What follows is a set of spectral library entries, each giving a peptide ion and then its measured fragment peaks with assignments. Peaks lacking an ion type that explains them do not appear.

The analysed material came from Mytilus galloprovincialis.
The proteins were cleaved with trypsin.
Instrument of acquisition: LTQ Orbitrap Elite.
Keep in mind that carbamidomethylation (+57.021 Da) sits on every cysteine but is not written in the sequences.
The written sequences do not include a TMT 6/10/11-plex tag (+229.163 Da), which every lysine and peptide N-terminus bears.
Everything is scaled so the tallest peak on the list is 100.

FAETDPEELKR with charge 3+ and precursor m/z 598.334
102.0548,5 <E immonium>; 120.0809,10 <F immonium>; 158.0927,5 <y1-NH3>; 175.1191,21 <y1>; 230.1701,65 <cleaved tag>; 349.2446,7 <a1>; 377.2391,10 <b1>; 448.2761,11 <b2>; 549.3245,8 <a3>; 577.3173,17 <b3>
628.4338,7 <y3-NH3>; 678.3676,9 <b4>; 757.4753,6 <y4-NH3>; 793.3936,100 <b5>; 886.5239,7 <y5-NH3>; 1000.6016,17 <y6>
Reliability: 0.98

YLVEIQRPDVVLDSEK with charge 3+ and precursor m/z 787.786
136.0755,5 <Y immonium>; 230.1700,100 <cleaved tag>; 312.1544,6 <int. PDV>; 365.2380,12 <a1>; 376.2749,18 <y1>; 393.2335,28 <b1>; 478.3217,6 <a2>; 505.3168,5 <y2>; 506.3170,30 <b2>; 592.3489,43 <y3>
605.3845,19 <b3>; 707.3759,20 <y4>; 734.4279,64 <b4>; 820.4576,32 <y5>; 847.5129,29 <b5>; 919.5245,20 <y6>; 1018.5894,20 <y7>; 1114.6356,9 <b7-NH3>; 1230.6763,29 <y9>; 1326.7253,6 <b9-NH3>
1541.8708,8 <b11>
Reliability: 0.99

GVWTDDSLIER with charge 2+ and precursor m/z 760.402
158.0922,11 <y1-NH3>; 175.1190,77 <y1>; 230.1698,76 <cleaved tag>; 259.1962,13 <a1>; 287.1350,10 <y2-NH3>; 287.1918,49 <b1>; 304.1616,13 <y2>; 318.0928,10 <int. DDS>; 358.2651,44 <a2>; 386.2602,47 <b2>
417.2455,8 <y3>; 544.3458,9 <a3>; 572.3384,19 <b3>; 617.3607,100 <y5>; 673.3854,15 <b4>; 715.3635,11 <y6-NH3>; 732.3901,72 <y6>; 788.4143,38 <b5>; 847.4125,13 <y7>; 903.4401,85 <b6>
948.4598,22 <y8>; 962.4777,19 <a7>; 972.4584,28 <b7-H2O>; 990.4716,94 <b7>; 1075.5612,16 <a8>; 1085.5387,8 <b8-H2O>; 1103.5491,25 <b8>; 1134.5392,54 <y9>; 1216.6355,13 <b9>; 1233.6121,12 <y10>
Reliability: 0.99

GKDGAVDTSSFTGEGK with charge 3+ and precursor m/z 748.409
120.0807,23 <F immonium>; 230.1701,78 <cleaved tag>; 287.1927,4 <b1>; 376.2754,21 <y1>; 433.2970,66 <y2>; 544.3301,4 <y3-H2O>; 562.3384,27 <y3>; 601.8459,4 <b8²⁺>; 619.3608,100 <y4>; 645.3583,6 <b9²⁺>
679.8673,4 <b10-H2O²⁺>; 702.4044,6 <y5-H2O>; 720.4094,99 <y5>; 759.4774,30 <b3>; 816.4963,5 <b4>; 859.5366,13 <a5>; 867.4766,40 <y6>; 887.5378,10 <b5>; 954.5090,30 <y7>; 958.6057,11 <a6>
986.6003,12 <b6>; 1041.5380,28 <y8>; 1101.6318,70 <b7>; 1124.5796,4 <y9-H2O>; 1142.5873,32 <y9>; 1202.6743,6 <b8>; 1257.6194,12 <y10>; 1261.7109,7 <a9>; 1271.7048,5 <b9-H2O>; 1289.6943,7 <b9>
1339.6428,12 <y11-NH3>; 1358.7290,5 <b10-H2O>; 1376.7258,5 <b10>; 1377.7400,6 <b10 iso1>; 1484.7317,20 <y13>; 1505.7842,4 <b11-H2O>
Reliability: 0.99